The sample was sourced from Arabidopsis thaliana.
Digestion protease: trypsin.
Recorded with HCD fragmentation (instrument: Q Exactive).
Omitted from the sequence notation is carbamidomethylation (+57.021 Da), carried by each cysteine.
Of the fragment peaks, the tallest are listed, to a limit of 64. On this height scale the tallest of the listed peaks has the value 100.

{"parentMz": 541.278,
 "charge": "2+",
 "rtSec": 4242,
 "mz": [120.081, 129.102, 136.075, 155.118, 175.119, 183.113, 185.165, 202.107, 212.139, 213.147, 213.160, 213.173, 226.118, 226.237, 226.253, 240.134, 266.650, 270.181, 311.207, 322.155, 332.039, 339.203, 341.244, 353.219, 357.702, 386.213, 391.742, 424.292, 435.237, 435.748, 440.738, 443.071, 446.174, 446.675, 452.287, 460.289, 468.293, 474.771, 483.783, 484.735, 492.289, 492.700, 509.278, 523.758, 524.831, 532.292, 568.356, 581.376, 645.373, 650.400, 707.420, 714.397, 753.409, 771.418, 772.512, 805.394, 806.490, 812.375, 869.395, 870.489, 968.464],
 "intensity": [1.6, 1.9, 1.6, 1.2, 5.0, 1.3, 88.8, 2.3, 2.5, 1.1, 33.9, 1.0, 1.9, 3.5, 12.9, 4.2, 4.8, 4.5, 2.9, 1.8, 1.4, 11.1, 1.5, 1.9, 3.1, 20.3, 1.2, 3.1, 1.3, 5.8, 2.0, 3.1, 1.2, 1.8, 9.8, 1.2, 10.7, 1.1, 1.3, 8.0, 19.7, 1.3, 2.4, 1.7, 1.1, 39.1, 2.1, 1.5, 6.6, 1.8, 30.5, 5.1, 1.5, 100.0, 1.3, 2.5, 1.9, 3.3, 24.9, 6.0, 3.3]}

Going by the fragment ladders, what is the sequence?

Taking the precursor at m/z 541.278 with its charge of 2+, we get a neutral mass of 1080.541 Da.

y ladder, read from the C-terminal end, beginning with water plus a proton (19.018):
y1 175.119: +156.101 = R
y2 322.155: +147.036 = M(+15.99)
y3 435.237: +113.082 = L/I
y4 532.292: +97.055 = P
y5 645.373: +113.081 = L/I
y6 812.375: +167.002 = S(+79.97)
y7 869.395: +57.020 = G
y8 968.464: +99.069 = V
Remainder from the last y ion to MH+: 113.08 = L/I

b ladder, starting at 1.007 for a proton, read from the N-terminus:
b2 213.160: +212.153 = possibly L/I + V (order not shown)
b3 270.181: +57.021 = G

It matches LVGS[Phospho]LPIM[Oxidation]R, which is 1080.540 Da by calculation. The steps do not tell L from I, so the letters chosen there are not shown by the ladders.

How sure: 0.99
Fragment assignments: 175.12: y1, 185.17: a2, 213.16: b2, 266.65: y4^2, 270.18: b3, 322.16: y2, 339.20: b4-H3PO4, 357.70: y6-H3PO4^2, 386.21: y7-H3PO4^2, 435.24: y3, 435.75: y8-H3PO4^2, 452.29: b5-H3PO4, 468.29: y4-CH4SO, 484.74: y8^2, 492.29: precursor-H3PO4^2, 509.28: precursor-CH4SO^2, 532.29: y4, 581.38: y5-CH4SO, 645.37: y5, 714.40: y6-H3PO4, 771.42: y7-H3PO4, 805.39: y7-CH4SO, 812.38: y6, 869.40: y7, 870.49: y8-H3PO4, 968.46: y8